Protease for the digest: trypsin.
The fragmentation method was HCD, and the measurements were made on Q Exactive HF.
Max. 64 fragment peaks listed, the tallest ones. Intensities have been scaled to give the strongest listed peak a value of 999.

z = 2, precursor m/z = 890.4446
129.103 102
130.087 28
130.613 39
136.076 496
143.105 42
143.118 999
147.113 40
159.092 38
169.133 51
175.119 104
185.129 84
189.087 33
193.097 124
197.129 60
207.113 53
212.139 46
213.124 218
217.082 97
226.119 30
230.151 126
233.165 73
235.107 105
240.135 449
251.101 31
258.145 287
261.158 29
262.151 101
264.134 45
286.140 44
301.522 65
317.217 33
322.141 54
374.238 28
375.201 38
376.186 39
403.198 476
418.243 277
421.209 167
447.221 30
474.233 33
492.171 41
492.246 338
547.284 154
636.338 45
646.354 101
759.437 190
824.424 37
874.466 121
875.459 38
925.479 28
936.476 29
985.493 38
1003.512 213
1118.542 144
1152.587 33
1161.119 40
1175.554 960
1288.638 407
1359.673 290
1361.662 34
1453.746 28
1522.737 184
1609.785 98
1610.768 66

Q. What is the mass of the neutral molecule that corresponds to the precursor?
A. The expression (m/z − 1.00728) × 2 evaluates to 1778.875 Da.

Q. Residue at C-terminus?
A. R = arginine.

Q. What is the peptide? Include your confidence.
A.
* [+57.0215]-LSYALGDEDLVEGVSR, probability 0.85
* another sequence or form, probability 0.15

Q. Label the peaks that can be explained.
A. Imm-Y 136.08; a1 143.12; y1 175.12; int. AL 185.13; int. YA-CO 207.11; a2 230.15; int. YA 235.11; b2-H2O 240.14; int. SY 251.10; b2 258.15; y2 262.15; int. LGD 286.14; int. SYA 322.14; b3-H2O 403.20; y4 418.24; b3 421.21; b4-H2O 474.23; b4 492.25; y5 547.28; y6 646.35; y7 759.44; y8 874.47; y9-H2O 985.49; y9 1003.51; y10 1118.54; y11 1175.55; y12 1288.64; y13 1359.67; y14 1522.74; y15 1609.79

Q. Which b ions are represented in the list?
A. b2, b3 and b4.

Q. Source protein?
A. Aminotransferase (OGH68_21660, A0ABY6IA23), residues 383 to 398.

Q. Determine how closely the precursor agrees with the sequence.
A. Error in ppm: +3.4 (calculated m/z 890.4416).